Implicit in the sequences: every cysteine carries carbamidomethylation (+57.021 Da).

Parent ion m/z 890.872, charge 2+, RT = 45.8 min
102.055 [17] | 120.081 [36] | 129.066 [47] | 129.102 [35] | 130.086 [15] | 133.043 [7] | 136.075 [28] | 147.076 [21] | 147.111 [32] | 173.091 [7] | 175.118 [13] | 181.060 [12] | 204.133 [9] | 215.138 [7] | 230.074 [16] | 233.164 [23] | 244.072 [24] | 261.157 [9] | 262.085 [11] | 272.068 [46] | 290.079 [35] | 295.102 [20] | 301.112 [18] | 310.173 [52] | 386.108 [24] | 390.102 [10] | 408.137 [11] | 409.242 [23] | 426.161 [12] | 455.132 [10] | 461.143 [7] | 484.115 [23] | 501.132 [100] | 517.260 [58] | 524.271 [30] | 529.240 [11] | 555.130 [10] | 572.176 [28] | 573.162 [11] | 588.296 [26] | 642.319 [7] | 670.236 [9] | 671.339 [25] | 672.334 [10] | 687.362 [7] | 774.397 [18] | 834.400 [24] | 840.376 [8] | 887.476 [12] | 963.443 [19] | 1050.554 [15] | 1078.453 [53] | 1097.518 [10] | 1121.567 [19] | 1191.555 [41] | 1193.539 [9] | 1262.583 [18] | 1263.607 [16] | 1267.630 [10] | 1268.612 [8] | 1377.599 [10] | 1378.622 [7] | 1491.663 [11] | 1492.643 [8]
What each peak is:
147.11  y(1)
310.17  y(2)
409.24  y(3)
524.27  y(4)
671.34  y(5)
834.40  y(6)
963.44  y(7)
1078.45  y(8)
1191.56  y(9)
1262.58  y(10)
1377.60  y(11)
1491.66  y(12)
290.08  b(2)
129.10  y(1)-H2O
130.09  y(1)-NH3
272.07  b(2)-H2O
386.11  b(3)-H2O
501.13  b(4)-H2O
572.18  b(5)-H2O
573.16  b(5)-NH3
102.06  a(1)
262.09  a(2)
230.07  int ND
301.11  int NDA
408.14  int DEY
426.16  int YFD
461.14  int CNDA
120.08  imm(F)
133.04  imm(C(cam))
136.08  imm(Y)
Candidate: ECNDALDEYFDVYK [secure]
Formula: C78H109N17O29S; Share of listed intensity explained: 61%; Neutral mass: 1779.729 Da
Probable second peptide in the scan: FLGNNLAYLSVAPSEGK [z=2] - y(2) 204.13, b(2) 261.16, y(5) 517.26, y(6) 588.30, y(7) 687.36, y(8) 774.40, y(9) 887.48

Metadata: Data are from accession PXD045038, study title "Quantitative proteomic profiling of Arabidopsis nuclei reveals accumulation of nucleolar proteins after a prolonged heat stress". The material is from Arabidopsis thaliana. Experimental condition: strain: Col-0; material: seedling nuclei; time: 15-day-old seedlings; medium: MS medium with 1% sucrose; extract: nuclear protein extract. The enzyme used for digestion was trypsin. Measured on Q Exactive Plus.